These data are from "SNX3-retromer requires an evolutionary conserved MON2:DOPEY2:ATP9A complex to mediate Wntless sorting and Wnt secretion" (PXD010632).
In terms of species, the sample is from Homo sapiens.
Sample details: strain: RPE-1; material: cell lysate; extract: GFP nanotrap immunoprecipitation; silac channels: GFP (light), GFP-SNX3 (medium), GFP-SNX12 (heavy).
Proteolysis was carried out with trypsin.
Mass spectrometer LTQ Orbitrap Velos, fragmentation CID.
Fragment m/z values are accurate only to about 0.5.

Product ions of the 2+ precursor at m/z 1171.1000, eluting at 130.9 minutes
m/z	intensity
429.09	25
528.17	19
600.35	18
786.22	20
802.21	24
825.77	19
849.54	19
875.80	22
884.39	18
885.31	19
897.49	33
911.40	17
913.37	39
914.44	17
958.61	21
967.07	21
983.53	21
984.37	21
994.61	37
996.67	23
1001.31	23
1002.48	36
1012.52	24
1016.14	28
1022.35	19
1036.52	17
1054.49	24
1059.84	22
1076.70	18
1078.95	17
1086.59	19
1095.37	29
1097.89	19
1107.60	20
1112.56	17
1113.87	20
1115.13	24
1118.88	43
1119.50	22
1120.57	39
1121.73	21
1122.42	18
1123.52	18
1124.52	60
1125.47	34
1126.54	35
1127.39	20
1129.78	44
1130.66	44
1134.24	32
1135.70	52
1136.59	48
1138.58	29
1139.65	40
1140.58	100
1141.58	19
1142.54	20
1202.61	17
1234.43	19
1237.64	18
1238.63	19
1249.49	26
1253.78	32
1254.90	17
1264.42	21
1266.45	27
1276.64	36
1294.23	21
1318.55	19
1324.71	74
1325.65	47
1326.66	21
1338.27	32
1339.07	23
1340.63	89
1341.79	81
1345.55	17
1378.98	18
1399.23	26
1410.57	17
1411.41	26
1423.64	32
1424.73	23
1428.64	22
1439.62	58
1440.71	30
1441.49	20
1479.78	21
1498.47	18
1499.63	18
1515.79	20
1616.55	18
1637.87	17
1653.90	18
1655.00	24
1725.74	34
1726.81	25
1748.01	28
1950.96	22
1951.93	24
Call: QDMPSEDVVSLQVSLINLAM(+15.99)K(+8.01), probability 99%
Mods: oxidation on M20 and a heavy SILAC label on K21; Chemical formula: C93[13C]6H169N23[15N]2O35S2; Monoisotopic mass: 2340.1796 Da; Error: +2.5 ppm; Share of listed intensity explained: 27%; Bond coverage: 8 of 20; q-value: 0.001; From protein: Vacuolar protein sorting-associated protein 35 (VPS35, Q96QK1); Organism: Homo sapiens; Order not fixed by the main ion series: Q1-E6, D7-V8, S14-I16, N17-K21
Matched peaks: 1140.58 is y10 | 1340.63 is y12 | 1341.79 is y12+i | 1439.62 is y13 | 913.37 is y8 | 1253.78 is y11 | 1440.71 is y13+i | 1951.93 is b18-H2O+i | 1012.52 is y9 | 1001.31 is b9 | 1950.96 is b18-H2O | 1428.64 is b13 | 786.22 is b7-NH3 | 885.31 is b8-NH3 | 1141.58 is y10+i | 1499.63 is b14-NH3+i | 1123.52 is y10-NH3 | 600.35 is y5 | 1498.47 is b14-NH3 | 1653.90 is y15 | 914.44 is y8+i | 1410.57 is b13-H2O | 1254.90 is y11+i